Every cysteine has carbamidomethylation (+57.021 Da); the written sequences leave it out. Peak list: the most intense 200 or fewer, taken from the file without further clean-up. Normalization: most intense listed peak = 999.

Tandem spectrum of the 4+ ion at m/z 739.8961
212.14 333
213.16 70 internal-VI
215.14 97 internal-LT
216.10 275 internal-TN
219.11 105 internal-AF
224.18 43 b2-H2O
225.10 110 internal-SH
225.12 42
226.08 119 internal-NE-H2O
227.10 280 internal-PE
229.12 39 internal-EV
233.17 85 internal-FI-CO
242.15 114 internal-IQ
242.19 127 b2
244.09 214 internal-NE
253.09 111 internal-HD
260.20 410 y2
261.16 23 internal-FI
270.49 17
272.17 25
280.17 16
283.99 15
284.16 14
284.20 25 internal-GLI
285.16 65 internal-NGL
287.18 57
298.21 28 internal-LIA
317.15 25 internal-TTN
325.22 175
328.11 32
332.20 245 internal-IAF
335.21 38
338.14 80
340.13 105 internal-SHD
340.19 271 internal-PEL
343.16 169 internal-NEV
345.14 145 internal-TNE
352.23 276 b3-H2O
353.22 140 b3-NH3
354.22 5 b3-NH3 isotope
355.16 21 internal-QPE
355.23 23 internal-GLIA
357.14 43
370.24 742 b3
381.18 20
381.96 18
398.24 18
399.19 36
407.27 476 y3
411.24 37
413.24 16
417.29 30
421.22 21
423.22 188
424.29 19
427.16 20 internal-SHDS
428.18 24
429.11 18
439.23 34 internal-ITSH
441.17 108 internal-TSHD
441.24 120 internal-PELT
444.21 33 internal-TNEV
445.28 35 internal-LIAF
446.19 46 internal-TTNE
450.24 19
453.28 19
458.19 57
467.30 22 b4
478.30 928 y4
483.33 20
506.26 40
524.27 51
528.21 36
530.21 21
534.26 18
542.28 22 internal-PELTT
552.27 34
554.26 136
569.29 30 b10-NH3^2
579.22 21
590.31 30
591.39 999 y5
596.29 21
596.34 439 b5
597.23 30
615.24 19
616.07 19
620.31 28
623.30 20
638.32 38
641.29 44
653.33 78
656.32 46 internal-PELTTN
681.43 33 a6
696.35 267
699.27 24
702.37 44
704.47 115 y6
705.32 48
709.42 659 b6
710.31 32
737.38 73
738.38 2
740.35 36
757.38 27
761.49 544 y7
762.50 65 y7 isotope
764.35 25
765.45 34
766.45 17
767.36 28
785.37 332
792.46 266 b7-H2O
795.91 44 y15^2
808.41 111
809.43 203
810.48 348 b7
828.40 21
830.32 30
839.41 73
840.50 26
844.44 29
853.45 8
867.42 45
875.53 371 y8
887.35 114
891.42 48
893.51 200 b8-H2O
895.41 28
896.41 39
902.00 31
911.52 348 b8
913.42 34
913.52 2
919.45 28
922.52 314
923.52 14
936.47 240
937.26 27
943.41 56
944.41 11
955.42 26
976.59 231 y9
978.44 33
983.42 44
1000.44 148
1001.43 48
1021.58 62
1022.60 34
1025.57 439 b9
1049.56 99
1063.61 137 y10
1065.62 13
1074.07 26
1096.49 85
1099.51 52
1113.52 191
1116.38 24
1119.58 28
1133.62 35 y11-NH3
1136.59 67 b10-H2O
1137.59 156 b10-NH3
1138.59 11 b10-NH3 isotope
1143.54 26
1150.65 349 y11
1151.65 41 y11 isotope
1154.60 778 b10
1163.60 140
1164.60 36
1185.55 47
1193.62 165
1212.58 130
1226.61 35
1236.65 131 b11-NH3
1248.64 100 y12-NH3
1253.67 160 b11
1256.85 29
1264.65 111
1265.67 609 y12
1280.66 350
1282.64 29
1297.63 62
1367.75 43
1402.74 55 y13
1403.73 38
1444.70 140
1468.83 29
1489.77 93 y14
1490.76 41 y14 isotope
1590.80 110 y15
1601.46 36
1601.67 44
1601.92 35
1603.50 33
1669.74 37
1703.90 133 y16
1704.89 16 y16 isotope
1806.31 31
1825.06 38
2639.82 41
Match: KIQPELTTNEVITSHDSSTNGLIAFIK
Confidence: secure
Calculated mass: 2955.5553 Da | Error: -0.0 ppm | Matched intensity: 67% | Bonds covered: 24 of 26 | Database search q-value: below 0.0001 | Protein: Glucose-6-phosphate isomerase (G4VPH5) | Protein positions: 515-541 | Protein's organism: Schistosoma mansoni | Measured neutral mass: 2955.555 Da | Order not shown by the fragments: K1-I2, I26-K27

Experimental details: The sample was sourced from Schistosoma mansoni. Conditions of this sample: material: esophageal fragment; time: adult, 45 days after mouse infection. The peptides come from proteins digested with trypsin.